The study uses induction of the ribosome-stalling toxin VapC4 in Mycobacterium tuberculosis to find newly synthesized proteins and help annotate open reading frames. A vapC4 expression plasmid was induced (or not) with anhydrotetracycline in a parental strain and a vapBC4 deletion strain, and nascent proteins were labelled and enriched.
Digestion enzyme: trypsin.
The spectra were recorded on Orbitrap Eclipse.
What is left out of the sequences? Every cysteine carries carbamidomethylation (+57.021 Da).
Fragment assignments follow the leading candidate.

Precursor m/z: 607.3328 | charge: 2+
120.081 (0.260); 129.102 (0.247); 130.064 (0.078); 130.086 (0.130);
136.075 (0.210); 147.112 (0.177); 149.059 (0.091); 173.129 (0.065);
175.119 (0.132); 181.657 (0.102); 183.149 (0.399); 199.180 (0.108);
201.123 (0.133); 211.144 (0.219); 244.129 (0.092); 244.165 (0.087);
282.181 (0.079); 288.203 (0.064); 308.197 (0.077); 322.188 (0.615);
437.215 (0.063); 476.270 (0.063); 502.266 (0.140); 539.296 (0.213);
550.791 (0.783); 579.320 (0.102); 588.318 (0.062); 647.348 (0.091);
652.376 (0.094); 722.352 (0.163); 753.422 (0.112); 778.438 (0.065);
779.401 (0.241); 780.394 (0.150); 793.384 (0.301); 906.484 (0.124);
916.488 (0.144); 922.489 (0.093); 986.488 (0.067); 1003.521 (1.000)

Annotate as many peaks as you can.
175.119	y1
322.188	y2
437.215	y3
722.352	y6
793.384	y7
1003.521	y9
502.266	y9++
550.791	y10++
211.144	b2
308.197	b3
986.488	y9-NH3
183.149	a2
282.181	internal PIA
120.081	imm. F

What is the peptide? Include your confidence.
IPPIAGLDDFR
ID confidence: secure

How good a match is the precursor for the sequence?
The calculated m/z equals 607.3324; accordingly, the error equals +0.6 ppm.

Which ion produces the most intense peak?
Ion: y9. m/z: 1003.521. Corresponds to the last 9 residues (PIAGLDDFR), charge 1+.

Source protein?
Uncharacterized monooxygenase Rv0892 (Rv0892, P9WNG1), residues 142 to 152.